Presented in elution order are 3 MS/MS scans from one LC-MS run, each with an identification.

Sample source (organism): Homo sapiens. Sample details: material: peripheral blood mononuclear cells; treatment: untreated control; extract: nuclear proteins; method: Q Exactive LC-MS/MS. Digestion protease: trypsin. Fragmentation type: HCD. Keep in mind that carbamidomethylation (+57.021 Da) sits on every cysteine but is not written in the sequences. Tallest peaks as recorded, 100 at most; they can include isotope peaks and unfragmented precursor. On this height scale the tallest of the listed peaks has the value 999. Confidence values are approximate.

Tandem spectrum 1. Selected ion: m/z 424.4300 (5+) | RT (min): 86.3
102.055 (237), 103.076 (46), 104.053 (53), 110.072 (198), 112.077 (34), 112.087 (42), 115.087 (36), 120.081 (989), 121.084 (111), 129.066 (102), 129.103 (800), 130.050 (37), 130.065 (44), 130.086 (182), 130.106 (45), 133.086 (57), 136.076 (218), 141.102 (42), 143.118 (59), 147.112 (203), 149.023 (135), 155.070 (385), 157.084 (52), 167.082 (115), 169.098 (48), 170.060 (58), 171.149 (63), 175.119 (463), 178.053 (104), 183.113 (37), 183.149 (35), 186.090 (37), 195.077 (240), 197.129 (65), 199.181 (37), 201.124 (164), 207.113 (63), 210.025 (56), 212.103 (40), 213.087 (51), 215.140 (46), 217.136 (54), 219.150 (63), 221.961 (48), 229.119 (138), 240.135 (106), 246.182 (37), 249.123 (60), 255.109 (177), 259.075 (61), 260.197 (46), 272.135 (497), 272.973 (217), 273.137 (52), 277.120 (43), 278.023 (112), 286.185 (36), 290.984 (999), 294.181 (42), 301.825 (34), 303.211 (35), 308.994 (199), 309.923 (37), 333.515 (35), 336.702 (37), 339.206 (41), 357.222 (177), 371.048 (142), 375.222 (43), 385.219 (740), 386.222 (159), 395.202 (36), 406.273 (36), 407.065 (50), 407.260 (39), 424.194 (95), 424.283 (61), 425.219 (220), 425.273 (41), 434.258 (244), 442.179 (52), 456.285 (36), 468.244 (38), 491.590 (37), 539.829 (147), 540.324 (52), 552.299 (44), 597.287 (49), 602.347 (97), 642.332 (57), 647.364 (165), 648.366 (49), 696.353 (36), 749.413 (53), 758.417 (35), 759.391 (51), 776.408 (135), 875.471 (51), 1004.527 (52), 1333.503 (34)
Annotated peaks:
m/z 175.119: y1 +R
m/z 303.211: y2 +K
m/z 434.258: y3 +M
m/z 647.364: y5 +NV
m/z 776.408: y6 +E
m/z 875.471: y7 +V
m/z 1004.527: y8 +E
m/z 552.299: y9^2 +V
m/z 272.135: b2 +DR
m/z 385.219: b3 +L
m/z 286.185: y2-NH3
m/z 759.391: y6-NH3
m/z 255.109: b2-NH3
m/z 357.222: a3
m/z 456.285: KVEV internal
m/z 102.055: imm E
m/z 104.053: imm M
m/z 112.087: imm R-NH3
m/z 120.081: imm F
m/z 121.084: imm F 13C
m/z 273.137: b2 13C
m/z 386.222: b3 13C
m/z 648.366: y5 13C
Top candidate: DRLPFEEKVEVENVMKR
Chance of being right: 90%
Mods: none
Matched intensity: 37%
Protein match: Supervillin (SVIL, O95425)
Residues whose order the peaks leave open: D1-R2, P4-K8, N13-V14

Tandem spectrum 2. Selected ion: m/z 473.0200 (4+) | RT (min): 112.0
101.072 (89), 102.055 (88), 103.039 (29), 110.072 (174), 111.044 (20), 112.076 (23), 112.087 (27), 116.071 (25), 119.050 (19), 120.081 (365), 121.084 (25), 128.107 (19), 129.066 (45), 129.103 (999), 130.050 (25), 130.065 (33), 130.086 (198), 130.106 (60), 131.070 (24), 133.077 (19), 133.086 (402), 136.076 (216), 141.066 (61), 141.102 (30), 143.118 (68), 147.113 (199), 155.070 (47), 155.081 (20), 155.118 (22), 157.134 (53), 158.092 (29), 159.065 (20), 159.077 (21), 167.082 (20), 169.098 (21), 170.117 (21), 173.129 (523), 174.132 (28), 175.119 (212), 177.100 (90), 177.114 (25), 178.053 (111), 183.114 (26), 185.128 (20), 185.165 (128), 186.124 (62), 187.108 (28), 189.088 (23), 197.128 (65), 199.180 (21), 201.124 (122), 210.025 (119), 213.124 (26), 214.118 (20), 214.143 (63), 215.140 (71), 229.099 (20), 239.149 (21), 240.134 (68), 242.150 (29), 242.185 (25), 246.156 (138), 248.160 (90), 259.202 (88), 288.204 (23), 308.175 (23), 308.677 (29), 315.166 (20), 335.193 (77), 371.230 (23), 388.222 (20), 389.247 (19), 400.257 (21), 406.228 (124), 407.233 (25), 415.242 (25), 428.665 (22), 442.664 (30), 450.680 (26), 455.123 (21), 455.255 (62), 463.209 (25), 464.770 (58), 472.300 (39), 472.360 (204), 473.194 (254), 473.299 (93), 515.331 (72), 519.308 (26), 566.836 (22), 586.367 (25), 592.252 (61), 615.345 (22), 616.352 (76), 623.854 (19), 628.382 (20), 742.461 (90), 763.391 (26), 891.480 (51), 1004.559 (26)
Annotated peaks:
m/z 147.113: y1 +K
m/z 248.160: y2 +T
m/z 335.193: y3 +S
m/z 406.228: y4 +A
m/z 519.308: y5 +L
m/z 763.391: y7 +DE
m/z 891.480: y8 +K
m/z 1004.559: y9 +L
m/z 566.836: y10^2 +K
m/z 201.124: b2 +SL
m/z 400.257: b4 +KA
m/z 129.103: y1-H2O
m/z 130.086: y1-NH3
m/z 116.071: y2-NH3^2
m/z 388.222: y4-H2O
m/z 183.114: b2-H2O
m/z 173.129: a2
m/z 315.166: KAD internal
m/z 371.230: LQ(deam)K internal
m/z 102.055: imm E
m/z 174.132: a2 13C
m/z 407.233: y4 13C
Top candidate: SLKADLQ(deam)KLKDELASTK
Chance of being right: 95%
Mods: deamidation on Q7
Matched intensity: 36%
Protein match: B-cell receptor-associated protein 31 (BCAP31, P51572)
Residues whose order the peaks leave open: S1-L2, K3-A4, D5-Q7, D11-E12

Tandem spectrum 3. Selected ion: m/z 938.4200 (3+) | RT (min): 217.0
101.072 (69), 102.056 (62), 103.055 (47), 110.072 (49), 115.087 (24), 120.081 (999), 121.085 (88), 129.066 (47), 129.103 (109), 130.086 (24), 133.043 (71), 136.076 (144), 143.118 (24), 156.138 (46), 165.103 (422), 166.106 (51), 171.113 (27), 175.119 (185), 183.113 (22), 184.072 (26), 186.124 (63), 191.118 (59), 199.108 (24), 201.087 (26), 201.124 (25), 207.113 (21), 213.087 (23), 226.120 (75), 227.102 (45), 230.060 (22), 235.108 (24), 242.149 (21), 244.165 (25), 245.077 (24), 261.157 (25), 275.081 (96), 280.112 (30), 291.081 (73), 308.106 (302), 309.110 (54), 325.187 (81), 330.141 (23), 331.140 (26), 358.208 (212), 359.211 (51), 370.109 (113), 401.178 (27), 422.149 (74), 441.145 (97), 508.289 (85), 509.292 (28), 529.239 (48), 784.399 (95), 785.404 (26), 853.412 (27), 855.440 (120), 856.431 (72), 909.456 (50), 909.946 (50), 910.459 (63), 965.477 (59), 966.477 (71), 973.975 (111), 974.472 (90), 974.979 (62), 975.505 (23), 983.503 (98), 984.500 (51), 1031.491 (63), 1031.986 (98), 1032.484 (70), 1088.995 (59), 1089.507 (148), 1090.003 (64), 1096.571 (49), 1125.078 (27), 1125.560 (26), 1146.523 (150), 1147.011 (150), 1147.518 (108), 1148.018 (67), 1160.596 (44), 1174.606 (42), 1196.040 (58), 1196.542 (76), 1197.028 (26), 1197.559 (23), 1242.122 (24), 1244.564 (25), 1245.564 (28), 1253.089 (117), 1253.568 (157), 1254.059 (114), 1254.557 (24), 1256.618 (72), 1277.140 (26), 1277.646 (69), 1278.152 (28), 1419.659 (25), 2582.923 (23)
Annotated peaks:
m/z 175.119: y1 +R
m/z 508.289: y4 +SFV
m/z 784.399: y6 +FE
m/z 855.440: y7 +A
m/z 983.503: y8 +Q
m/z 1096.571: y9 +I
m/z 1256.618: y10 +C
m/z 1419.659: y11 +Y
m/z 909.456: y14^2 +LRE
m/z 973.975: y15^2 +E
m/z 1031.491: y16^2 +D
m/z 1088.995: y17^2 +D
m/z 1146.523: y18^2 +D
m/z 1196.040: y19^2 +V
m/z 1253.089: y20^2 +N
m/z 308.106: b2 +FC
m/z 422.149: b3 +N
m/z 965.477: y8-H2O
m/z 966.477: y8-NH3
m/z 1244.564: y20-NH3^2
m/z 280.112: a2
m/z 207.113: SF-CO internal
m/z 235.108: SF internal
m/z 242.149: IQ internal
m/z 245.077: DE internal
m/z 275.081: CN internal
m/z 101.072: imm Q
m/z 102.056: imm E
m/z 120.081: imm F
m/z 133.043: imm C(cam)
m/z 136.076: imm Y
m/z 121.085: imm F 13C
m/z 309.110: b2 13C
m/z 509.292: y4 13C
m/z 785.404: y6 13C
m/z 974.472: y15^2 13C
m/z 974.979: y15^2 13C2
m/z 984.500: y8 13C
m/z 1031.986: y16^2 13C
m/z 1032.484: y16^2 13C2
m/z 1196.542: y19^2 13C
Top candidate: FCNVDDDELREYCIQAFESFVR picked at isotope +1
Chance of being right: 90%
Mods: only the fixed ones
Matched intensity: 54%
Protein match: Cullin-associated NEDD8-dissociated protein 1 (CAND1, Q86VP6)
Residues whose order the peaks leave open: F1-C2, L9-E11, F17-E18, S19-V21